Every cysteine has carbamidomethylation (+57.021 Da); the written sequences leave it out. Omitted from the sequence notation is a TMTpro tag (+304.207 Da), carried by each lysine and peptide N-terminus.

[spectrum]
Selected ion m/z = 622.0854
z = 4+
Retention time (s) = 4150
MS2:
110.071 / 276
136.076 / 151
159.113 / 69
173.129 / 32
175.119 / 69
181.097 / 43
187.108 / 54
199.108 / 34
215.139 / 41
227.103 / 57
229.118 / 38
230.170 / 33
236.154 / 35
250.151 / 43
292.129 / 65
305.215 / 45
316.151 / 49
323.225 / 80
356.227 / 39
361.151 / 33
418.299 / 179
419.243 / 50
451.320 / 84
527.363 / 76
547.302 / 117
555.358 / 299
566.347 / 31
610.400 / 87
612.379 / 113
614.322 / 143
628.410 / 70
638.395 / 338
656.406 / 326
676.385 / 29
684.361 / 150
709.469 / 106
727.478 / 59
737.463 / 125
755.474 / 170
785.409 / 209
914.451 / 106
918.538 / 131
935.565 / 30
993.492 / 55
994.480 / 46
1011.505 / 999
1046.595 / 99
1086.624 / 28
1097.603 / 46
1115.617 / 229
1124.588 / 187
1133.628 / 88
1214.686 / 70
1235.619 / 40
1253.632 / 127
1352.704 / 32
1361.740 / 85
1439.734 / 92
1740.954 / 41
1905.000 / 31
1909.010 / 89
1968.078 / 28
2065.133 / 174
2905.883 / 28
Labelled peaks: y1 175.119, y3 419.243, y4 547.302, y5 684.361, y6 785.409, y7 914.451, y8 1011.505, y9 1124.588, y10 1253.632, y11 1352.704, y12 1439.734, b1 418.299, b2 555.358, b3 656.406, b4 755.474, b5 918.538, b6 1046.595, b7 1133.628, b9 1361.740, y8-H2O 993.492, y8-NH3 994.480, y10-H2O 1235.619, b3-H2O 638.395, b4-H2O 737.463, b7-H2O 1115.617, b8-H2O 1214.686, a2 527.363, a3 628.410, a4 727.478, internal SV-CO 159.113, internal SV 187.108, internal PE-CO 199.108, internal PE 227.103, internal VE 229.118, internal YQ 292.129, internal SVE 316.151, H immonium 110.071, Y immonium 136.076, cleaved tag 305.215
Possible peptides:
* LHTVYQSVELPETHQMLR (confident, 99%)
Modified residues: only the fixed ones
Molecular formula: C104[13C]7H178N28[15N]2O32S
Matched intensity: 79%
Bond coverage: 16 of 17
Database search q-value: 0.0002
Protein match: Short-chain specific acyl-CoA dehydrogenase, mitochondrial (Acads, P15651)
Protein's organism: Rattus norvegicus
Stretches of unproven order: M16-L17

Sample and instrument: Biological source: Rattus norvegicus. Sample conditions: material: hippocampus; time: young adult (8 weeks old at start); tmt mix: ethanol gavage and water gavage rats; fraction: 5. Proteins were subjected to digestion with trypsin. Tandem mass spectra were obtained on Q Exactive HF.